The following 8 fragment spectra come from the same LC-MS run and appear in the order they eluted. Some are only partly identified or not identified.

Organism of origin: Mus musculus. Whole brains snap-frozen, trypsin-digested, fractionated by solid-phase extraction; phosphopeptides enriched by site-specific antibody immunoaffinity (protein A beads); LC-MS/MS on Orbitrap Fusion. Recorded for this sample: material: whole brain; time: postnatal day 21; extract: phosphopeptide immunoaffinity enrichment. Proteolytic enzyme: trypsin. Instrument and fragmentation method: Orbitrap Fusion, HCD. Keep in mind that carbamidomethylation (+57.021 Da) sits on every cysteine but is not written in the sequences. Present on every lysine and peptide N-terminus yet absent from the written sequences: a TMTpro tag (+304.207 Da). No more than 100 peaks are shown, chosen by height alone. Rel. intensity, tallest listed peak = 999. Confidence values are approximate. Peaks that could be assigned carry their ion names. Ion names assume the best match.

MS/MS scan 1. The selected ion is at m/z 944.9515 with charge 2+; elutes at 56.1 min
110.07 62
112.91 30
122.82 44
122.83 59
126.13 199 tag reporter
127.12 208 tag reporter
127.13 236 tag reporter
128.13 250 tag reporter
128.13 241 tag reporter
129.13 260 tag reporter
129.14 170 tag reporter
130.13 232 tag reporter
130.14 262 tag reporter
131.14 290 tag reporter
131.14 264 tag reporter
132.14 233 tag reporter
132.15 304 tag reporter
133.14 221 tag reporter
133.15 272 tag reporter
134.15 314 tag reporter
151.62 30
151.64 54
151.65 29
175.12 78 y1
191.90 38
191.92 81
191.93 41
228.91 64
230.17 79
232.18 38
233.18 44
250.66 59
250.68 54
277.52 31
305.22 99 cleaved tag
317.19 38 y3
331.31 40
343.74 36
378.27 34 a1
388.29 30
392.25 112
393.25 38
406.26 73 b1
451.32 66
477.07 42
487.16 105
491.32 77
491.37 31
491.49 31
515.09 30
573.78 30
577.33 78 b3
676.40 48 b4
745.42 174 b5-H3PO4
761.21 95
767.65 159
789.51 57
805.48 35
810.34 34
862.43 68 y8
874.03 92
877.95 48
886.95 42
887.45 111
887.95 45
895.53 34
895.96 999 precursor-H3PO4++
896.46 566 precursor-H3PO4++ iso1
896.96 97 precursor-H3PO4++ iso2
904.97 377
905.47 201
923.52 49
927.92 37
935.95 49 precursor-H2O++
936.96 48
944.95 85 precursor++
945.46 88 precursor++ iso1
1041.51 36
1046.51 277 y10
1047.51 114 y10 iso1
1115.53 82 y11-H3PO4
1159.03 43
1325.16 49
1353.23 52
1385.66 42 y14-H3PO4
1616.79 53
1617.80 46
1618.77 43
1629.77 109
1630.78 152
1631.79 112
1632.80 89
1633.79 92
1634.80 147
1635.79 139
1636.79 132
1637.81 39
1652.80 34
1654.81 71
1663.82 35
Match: TGNVS[Phospho]PSGCLSQAAR
P(correct): 99%
Backbone bonds with an ion: 7 of 14
Protein: Tumor necrosis factor alpha-induced protein 3 (Tnfaip3, Q60769)
Neutral mass: 1887.888 Da

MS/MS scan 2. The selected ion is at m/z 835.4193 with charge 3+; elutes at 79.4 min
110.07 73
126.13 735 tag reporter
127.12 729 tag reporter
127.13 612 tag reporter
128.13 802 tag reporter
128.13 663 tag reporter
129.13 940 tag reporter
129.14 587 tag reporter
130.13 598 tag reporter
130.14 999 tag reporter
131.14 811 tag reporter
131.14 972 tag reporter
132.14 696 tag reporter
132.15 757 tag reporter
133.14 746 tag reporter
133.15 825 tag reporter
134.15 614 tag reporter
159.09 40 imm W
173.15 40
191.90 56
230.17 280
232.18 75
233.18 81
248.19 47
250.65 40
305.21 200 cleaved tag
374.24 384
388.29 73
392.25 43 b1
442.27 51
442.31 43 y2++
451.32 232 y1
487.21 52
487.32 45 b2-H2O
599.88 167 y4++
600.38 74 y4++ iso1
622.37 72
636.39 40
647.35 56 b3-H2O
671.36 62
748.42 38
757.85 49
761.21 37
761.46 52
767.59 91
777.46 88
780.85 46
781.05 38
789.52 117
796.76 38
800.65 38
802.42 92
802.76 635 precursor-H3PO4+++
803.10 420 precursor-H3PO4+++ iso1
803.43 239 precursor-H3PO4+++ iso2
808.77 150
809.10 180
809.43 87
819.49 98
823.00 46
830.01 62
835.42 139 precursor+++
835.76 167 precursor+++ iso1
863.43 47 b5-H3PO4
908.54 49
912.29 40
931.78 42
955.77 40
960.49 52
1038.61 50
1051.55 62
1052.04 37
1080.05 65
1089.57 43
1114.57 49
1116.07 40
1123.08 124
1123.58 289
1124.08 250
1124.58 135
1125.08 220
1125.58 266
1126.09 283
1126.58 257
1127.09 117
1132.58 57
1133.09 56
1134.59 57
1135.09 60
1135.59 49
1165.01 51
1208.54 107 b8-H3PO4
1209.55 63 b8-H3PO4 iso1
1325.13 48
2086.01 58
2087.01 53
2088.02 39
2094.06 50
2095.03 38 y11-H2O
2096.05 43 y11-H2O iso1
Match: SLCS[Phospho]EETDWEKK
P(correct): 50%
Could also be: S[Phospho]LCSEETDWEKK 45%
The peaks do not settle the modification site.
Protein: Putative gag-pol protein (gag-pol, A0A346I7J8)
Neutral mass: 2503.236 Da

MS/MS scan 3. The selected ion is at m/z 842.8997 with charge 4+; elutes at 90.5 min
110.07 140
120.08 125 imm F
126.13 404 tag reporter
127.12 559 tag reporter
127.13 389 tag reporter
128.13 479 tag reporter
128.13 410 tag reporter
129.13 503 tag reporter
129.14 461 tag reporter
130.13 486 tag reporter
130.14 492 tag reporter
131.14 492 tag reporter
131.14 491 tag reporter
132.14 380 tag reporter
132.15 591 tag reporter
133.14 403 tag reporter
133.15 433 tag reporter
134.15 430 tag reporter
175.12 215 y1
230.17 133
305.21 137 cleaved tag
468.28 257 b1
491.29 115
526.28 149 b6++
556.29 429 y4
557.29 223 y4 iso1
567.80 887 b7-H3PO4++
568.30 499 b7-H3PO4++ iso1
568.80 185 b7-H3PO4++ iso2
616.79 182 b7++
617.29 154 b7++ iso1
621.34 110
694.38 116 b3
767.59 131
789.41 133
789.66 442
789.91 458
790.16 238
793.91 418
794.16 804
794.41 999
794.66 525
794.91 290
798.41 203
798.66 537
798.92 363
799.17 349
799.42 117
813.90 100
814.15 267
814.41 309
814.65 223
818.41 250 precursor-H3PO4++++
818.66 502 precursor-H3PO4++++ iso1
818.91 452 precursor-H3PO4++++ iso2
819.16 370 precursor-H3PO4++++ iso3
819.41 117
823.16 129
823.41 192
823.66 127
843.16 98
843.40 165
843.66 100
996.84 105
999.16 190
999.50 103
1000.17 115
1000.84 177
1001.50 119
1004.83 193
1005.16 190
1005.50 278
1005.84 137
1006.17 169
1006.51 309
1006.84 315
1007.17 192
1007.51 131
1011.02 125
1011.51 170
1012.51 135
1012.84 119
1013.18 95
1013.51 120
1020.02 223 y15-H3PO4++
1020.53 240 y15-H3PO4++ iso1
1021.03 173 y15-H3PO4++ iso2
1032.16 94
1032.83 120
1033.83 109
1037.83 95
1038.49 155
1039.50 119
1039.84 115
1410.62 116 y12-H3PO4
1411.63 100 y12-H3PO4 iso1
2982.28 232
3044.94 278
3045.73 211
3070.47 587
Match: YPESNRT[Phospho]PVKPSS[Phospho]VEEEDSFFR
P(correct): 65%
Could also be: YPESNRT[Phospho]PVKPS[Phospho]SVEEEDSFFR 30%
The peaks do not settle the modification site.
Protein: AF4/FMR2 family member 4 (Aff4, Q9ESC8)
Neutral mass: 3367.570 Da

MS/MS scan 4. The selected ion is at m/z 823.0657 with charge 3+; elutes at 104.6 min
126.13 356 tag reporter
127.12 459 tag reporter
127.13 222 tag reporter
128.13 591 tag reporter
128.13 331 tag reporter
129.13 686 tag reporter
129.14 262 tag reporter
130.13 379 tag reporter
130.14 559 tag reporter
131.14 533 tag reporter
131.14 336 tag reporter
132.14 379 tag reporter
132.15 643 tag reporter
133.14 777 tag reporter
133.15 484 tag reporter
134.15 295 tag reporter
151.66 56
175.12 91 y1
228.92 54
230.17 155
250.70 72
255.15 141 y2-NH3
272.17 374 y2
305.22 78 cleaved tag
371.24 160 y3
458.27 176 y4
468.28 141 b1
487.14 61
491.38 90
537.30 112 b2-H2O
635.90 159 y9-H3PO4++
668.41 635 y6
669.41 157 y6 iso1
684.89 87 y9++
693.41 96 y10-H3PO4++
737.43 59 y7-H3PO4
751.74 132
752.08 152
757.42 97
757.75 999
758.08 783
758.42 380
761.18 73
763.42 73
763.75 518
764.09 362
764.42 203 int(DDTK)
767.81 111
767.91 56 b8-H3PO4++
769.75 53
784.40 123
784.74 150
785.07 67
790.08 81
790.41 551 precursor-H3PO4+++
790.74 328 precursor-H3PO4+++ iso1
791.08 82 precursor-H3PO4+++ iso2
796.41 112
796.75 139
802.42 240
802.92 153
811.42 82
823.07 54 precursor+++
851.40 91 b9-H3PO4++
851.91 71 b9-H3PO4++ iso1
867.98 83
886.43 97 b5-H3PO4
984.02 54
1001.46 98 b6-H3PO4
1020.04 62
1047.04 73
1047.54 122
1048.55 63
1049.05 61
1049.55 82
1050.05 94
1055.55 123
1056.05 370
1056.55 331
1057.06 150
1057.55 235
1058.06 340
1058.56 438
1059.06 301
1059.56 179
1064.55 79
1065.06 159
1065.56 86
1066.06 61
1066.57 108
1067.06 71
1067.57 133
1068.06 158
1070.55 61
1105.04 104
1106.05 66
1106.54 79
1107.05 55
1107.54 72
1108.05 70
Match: YSFS[Phospho]DDTKS[Phospho]PLSVPR
P(correct): 55%
Could also be: YS[Phospho]FSDDTKS[Phospho]PLSVPR 45%
The peaks do not settle the modification site.
Protein: Sorbin and SH3 domain-containing protein 1 (Sorbs1, Q62417)
Neutral mass: 2466.175 Da

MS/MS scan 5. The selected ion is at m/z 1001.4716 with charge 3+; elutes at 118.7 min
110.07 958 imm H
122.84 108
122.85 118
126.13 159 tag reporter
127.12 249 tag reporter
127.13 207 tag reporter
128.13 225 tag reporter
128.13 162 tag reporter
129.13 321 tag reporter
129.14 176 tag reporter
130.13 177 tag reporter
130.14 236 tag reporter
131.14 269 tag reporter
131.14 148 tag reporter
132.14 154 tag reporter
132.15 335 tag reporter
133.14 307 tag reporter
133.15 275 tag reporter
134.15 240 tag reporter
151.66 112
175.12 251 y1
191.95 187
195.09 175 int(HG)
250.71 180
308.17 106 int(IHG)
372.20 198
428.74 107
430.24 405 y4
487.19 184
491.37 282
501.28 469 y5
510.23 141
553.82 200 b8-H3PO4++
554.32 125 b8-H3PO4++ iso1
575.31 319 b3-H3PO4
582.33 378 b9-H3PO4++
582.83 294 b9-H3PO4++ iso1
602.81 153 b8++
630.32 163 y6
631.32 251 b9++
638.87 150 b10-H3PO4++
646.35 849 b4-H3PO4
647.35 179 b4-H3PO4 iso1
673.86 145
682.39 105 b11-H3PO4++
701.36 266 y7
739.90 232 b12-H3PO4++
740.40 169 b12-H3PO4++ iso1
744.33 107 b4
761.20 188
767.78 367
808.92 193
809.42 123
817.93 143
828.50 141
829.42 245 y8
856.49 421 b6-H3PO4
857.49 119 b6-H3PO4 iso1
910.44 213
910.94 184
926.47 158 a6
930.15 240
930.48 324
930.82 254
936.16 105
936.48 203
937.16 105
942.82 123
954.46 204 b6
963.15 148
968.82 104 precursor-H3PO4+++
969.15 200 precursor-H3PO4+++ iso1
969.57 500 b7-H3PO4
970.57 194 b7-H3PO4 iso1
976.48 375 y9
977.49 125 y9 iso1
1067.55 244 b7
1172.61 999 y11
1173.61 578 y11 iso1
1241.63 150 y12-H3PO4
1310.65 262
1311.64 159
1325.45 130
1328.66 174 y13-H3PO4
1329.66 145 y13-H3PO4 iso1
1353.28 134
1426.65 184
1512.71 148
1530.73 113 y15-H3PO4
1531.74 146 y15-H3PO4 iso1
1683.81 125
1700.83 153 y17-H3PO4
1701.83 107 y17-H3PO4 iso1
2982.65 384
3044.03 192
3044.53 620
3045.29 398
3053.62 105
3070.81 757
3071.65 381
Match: SNS[Phospho]APLIHGLSDSS[Phospho]PVFQAEAPSAR
P(correct): 90%
Could also be: S[Phospho]NSAPLIHGLSDSS[Phospho]PVFQAEAPSAR 10%
The peaks do not settle the modification site.
Backbone bonds with an ion: 13 of 24
Protein: P2R1A-PPP2R2A-interacting phosphatase regulator 1 (Pabir1, Q9DB52)
Neutral mass: 3001.393 Da

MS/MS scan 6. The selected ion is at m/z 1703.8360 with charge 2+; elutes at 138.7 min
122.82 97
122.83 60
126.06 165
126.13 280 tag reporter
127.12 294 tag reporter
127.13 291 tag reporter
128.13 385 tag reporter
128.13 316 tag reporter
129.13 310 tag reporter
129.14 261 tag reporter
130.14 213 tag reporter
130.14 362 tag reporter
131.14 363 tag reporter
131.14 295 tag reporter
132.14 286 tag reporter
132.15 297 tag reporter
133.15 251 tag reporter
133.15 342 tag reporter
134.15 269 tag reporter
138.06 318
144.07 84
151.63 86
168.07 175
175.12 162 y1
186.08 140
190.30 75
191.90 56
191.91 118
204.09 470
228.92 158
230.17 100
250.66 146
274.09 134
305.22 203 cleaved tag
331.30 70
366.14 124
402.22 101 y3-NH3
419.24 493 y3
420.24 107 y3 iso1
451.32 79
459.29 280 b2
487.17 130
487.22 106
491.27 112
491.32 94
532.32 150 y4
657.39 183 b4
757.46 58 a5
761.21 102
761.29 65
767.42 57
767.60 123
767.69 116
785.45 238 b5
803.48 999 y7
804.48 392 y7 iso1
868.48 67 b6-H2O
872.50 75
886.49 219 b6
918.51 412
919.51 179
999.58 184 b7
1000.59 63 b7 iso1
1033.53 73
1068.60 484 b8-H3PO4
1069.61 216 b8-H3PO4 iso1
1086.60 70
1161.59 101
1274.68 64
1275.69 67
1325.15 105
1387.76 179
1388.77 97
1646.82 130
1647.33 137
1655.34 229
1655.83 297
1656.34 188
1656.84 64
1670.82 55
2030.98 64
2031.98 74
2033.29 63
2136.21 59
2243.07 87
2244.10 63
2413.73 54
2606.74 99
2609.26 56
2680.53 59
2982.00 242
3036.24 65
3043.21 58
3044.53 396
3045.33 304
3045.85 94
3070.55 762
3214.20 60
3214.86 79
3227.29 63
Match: PGPTQTLS[Phospho]PNGENNNDIIQDNGTIIPFR
P(correct): 85%
Could also be: anything else 15%
Backbone bonds with an ion: 9 of 27
Protein: Microtubule-associated protein RP/EB family member 2 (Mapre2, Q8R001)
Neutral mass: 3405.657 Da

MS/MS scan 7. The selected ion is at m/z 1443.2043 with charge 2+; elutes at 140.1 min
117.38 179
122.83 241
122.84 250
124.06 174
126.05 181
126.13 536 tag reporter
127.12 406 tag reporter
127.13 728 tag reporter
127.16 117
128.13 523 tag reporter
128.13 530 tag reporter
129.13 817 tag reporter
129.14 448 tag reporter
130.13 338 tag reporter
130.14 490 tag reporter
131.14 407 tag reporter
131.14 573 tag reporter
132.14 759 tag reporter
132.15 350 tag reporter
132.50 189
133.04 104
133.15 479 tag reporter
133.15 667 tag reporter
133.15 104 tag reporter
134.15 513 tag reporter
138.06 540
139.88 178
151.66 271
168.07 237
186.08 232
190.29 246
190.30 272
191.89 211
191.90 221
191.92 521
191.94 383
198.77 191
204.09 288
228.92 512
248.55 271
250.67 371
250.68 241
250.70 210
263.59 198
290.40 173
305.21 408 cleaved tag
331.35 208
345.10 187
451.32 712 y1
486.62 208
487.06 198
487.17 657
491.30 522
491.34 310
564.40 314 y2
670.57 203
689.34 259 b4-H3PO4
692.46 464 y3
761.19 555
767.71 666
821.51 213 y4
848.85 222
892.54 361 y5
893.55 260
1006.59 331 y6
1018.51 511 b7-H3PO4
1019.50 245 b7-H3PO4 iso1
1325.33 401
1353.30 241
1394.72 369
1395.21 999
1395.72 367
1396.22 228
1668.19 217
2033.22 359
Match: S[Phospho]AEDLTDGSYDDILNAEQLK
P(correct): 85%
Could also be: anything else 15%
Backbone bonds with an ion: 6 of 19
Protein: Armadillo repeat-containing protein 10 (Armc10, Q9D0L7)
Neutral mass: 2884.394 Da

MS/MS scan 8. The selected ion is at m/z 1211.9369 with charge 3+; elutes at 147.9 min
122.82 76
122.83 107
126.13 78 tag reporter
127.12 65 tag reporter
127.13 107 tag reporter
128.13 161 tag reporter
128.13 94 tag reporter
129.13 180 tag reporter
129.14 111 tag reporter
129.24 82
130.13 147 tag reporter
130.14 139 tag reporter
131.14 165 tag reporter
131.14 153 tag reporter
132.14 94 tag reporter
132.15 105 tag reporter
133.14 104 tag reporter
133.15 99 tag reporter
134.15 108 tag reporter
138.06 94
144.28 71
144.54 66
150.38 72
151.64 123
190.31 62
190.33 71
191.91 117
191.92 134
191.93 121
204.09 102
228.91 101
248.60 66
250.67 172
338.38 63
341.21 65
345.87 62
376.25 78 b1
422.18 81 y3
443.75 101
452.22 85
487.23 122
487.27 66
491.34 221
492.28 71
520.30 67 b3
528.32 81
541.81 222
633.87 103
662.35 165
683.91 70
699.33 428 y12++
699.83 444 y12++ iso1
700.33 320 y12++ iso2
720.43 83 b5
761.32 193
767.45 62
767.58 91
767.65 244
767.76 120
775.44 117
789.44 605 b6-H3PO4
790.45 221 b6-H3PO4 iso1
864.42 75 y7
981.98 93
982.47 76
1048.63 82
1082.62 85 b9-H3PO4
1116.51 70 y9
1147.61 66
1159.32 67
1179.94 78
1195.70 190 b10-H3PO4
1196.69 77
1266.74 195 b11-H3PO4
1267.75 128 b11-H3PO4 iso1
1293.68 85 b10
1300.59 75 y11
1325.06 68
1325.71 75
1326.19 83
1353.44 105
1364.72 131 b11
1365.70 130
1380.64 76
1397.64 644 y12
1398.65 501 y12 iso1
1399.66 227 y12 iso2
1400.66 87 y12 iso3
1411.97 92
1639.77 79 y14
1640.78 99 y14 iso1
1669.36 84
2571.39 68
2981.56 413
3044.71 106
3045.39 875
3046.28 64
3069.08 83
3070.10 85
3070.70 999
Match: ASGSLS[Phospho]PPVLAPLS[Phospho]PGVEIPPSHDLSLESCR
P(correct): 90%
Backbone bonds with an ion: 11 of 30
Protein: SH2B adapter protein 1 (Sh2b1, Q91ZM2)
Neutral mass: 3632.789 Da